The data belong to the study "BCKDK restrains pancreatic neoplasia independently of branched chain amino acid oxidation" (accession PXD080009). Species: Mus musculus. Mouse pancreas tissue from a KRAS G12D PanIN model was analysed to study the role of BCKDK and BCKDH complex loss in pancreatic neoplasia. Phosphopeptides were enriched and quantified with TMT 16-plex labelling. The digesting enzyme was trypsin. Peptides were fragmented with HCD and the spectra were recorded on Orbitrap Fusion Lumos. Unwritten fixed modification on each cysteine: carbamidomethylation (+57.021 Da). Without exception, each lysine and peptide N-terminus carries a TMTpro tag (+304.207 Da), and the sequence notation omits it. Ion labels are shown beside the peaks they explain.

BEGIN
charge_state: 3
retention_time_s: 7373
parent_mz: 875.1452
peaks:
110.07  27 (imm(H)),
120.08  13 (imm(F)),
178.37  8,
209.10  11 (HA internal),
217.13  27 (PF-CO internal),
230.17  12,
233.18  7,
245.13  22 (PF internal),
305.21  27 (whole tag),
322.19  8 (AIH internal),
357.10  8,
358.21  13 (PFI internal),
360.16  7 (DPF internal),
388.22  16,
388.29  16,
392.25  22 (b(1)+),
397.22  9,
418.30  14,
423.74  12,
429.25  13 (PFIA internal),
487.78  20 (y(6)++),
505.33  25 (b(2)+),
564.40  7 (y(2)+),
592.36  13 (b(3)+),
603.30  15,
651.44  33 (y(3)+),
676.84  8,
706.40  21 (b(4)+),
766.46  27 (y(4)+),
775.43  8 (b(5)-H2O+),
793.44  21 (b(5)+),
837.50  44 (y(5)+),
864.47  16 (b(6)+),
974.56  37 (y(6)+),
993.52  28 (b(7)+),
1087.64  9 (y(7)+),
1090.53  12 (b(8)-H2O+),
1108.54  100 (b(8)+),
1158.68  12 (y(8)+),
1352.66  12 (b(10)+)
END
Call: SISNSAEDPFIAIHADSKL
P(correct): 0.99
Also possible: none
Elemental formula: C104[13C]14H189N25[15N]4O37
Calculated mass: 2622.4150 Da
Intensity explained: 84%
Bond coverage: 16 of 18
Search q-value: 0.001
Measured neutral mass: 2622.414 Da
Cleavage: one end was not made by the enzyme